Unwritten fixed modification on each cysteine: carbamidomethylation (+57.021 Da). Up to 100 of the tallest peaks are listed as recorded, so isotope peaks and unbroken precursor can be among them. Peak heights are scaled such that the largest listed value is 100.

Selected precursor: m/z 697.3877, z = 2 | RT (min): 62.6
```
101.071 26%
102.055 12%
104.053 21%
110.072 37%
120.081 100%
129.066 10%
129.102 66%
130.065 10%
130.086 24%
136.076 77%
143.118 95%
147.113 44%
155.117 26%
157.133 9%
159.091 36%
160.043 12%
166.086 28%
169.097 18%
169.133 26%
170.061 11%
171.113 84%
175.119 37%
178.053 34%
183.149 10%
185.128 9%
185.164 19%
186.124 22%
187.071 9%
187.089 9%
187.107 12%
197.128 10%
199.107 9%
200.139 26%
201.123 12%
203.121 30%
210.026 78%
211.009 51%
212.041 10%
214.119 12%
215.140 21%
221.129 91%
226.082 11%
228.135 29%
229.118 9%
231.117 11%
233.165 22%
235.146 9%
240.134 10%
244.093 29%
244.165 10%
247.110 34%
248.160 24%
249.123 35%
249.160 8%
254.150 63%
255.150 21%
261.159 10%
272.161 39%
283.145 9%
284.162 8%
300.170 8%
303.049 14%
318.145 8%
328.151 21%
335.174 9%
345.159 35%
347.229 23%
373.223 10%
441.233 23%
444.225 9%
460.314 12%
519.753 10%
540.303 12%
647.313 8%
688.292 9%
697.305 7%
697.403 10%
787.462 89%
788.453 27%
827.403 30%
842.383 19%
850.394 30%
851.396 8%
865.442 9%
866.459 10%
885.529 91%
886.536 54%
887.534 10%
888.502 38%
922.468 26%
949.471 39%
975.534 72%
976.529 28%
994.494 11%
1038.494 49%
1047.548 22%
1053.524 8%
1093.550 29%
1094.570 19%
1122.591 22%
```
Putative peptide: GITFSTPTEIVTK (very likely)
Elemental formula: C63H104N14O21; Monoisotopic mass: 1392.7500 Da; Precursor error: +7.7 ppm; Explained intensity: 35%; Backbone bonds with an ion: 9 of 12; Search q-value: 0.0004; Measured neutral mass: 1392.761 Da; Order taken from the database: G1-I2, P7-E9
Interpreted peaks: imm. E at 102.055 | imm. F at 120.081 | y1-18 at 129.102 | y1-17 at 130.086 | a2 at 143.118 | y1 at 147.113 | b2 at 171.113 | a3 at 244.165 | y2 at 248.160 | b3-18 at 254.150 | b3 at 272.161 | int(PTE) at 328.151 | y3 at 347.229 | int(PTEI) at 441.233 | y4 at 460.314 | int(PTEIV) at 540.303 | y7 at 787.462 | y8 at 888.502 | y9 at 975.534 | y9 M+1 at 976.529 | b10 at 1047.548 | y10 at 1122.591

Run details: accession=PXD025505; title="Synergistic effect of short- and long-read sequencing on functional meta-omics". The study compares short-read, long-read and hybrid metagenomic assemblies for gene and protein prediction. For one human fecal sample from a healthy volunteer, metatranscriptomic and metaproteomic data were used to check the metagenome-based protein predictions. The single metaproteomic run is searched against the predicted protein databases. Conditions of this sample: organism: human gut metagenome; material: feces; clinical group: healthy; extract: protein fraction from sequential DNA/RNA/protein extraction, in-gel tryptic digest. The proteins were cleaved with trypsin. These spectra were measured on Q Exactive HF.